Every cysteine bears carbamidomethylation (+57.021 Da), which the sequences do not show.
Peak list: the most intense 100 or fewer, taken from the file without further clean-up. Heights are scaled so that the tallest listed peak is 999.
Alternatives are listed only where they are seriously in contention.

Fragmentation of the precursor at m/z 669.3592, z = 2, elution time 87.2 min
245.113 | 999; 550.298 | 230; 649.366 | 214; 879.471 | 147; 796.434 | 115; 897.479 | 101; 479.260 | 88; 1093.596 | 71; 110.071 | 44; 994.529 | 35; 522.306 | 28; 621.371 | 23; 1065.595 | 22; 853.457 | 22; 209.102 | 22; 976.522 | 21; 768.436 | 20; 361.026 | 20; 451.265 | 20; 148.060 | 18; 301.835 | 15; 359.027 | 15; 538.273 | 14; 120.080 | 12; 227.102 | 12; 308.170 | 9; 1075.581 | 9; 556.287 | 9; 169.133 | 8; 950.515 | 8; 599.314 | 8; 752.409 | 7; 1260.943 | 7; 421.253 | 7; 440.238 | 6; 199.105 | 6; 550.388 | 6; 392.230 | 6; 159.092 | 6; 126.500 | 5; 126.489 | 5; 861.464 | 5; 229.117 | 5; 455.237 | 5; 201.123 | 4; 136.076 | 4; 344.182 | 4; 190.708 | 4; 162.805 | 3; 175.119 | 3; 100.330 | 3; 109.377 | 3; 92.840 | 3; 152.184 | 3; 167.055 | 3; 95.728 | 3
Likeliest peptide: DLLHAVFTPVPE
How sure: 99%
PTMs: none; Theoretical neutral mass: 1336.7027 Da; Mass error: +0.9 ppm; Explained intensity: 91%; Backbone bonds with an ion: 9 of 11; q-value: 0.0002; Source protein: V-type proton ATPase subunit G (SMACR_08677, A0A8S8ZHG3); Position in protein: 155-166; Neutral mass: 1336.704 Da
Assignments:
Imm-H: 110.07
Imm-F: 120.08
y1: 148.06
internal-TP: 199.11
a2: 201.12
internal-HA: 209.10
y2-H2O: 227.10
b2: 229.12
y2: 245.11
internal-HAV: 308.17
y3: 344.18
internal-LHAV: 421.25
b8-H2O^2: 440.24
a4: 451.27
internal-HAVF: 455.24
b4: 479.26
a5: 522.31
b5: 550.30
a6: 621.37
b6: 649.37
a7: 768.44
b7: 796.43
b8-H2O: 879.47
b8: 897.48
b9-H2O: 976.52
b9: 994.53
b10: 1093.60

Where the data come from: The sample was taken from Sordaria macrospora. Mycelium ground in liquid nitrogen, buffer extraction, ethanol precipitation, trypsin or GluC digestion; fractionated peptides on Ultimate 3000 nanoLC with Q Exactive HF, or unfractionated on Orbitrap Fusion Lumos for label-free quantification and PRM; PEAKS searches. Sample conditions: strain: R19027 (wild type); genotype: wild type; genome: PRJNA391581; material: mycelium; time: 7 days; medium: BMM liquid medium; method: trypsin digestion, pH 8. Proteolytic enzyme: trypsin.